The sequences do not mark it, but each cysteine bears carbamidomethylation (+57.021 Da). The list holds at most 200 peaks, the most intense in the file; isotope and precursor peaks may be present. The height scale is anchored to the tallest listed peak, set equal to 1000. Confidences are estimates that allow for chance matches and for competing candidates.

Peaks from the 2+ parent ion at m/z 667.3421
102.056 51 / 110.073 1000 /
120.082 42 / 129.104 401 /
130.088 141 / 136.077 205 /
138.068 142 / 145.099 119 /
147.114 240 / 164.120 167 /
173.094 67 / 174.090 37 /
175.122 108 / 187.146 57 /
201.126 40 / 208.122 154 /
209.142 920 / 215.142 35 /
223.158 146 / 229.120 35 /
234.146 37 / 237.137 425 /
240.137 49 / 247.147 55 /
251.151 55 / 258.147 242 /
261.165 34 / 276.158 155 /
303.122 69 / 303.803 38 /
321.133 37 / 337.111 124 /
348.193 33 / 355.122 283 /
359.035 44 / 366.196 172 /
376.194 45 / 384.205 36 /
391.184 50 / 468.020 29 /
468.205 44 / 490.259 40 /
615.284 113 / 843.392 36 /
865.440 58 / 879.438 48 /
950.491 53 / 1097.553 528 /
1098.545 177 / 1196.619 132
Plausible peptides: unidentified
Observed mass: 1332.670 Da

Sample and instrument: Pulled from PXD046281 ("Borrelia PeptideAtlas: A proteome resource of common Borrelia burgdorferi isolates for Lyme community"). The sample derives from Borreliella burgdorferi. Recorded for this sample: strain: B31; time: stationary phase; method: Q Exactive.